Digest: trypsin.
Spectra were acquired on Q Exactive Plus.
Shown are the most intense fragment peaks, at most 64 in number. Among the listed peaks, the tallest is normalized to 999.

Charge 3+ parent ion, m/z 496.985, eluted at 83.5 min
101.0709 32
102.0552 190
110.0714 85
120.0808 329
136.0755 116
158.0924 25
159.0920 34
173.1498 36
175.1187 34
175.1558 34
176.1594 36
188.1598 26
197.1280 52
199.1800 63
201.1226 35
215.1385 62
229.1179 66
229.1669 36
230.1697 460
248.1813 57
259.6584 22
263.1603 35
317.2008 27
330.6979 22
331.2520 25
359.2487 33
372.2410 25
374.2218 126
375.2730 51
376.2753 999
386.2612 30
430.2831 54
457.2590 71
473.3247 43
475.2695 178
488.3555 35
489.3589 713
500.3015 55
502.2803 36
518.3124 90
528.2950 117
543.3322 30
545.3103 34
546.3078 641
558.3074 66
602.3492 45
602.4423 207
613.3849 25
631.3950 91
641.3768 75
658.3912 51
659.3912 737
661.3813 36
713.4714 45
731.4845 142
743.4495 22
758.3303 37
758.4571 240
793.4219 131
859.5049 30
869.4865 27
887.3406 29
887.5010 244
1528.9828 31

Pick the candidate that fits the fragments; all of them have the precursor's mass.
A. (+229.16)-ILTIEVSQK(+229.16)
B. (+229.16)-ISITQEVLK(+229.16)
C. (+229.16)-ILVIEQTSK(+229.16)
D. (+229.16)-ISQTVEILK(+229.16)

D, which is (+229.16)-ISQTVEILK(+229.16). b and y ions matched to peaks: 1 for A, 3 for B, 1 for C and 8 for D.

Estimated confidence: confident, 99%
Fragment matches: 101.0709 [imm Q], 102.0552 [imm E], 201.1226 [internal-TV], 229.1179 [internal-VE], 230.1697 [intact tag], 359.2487 [y1-17], 376.2753 [y1], 430.2831 [b2], 489.3589 [y2], 602.4423 [y3], 631.3950 [a4], 641.3768 [b4-18], 659.3912 [b4], 713.4714 [y4-18], 731.4845 [y4], 758.4571 [b5], 859.5049 [a6], 869.4865 [b6-18], 887.5010 [b6]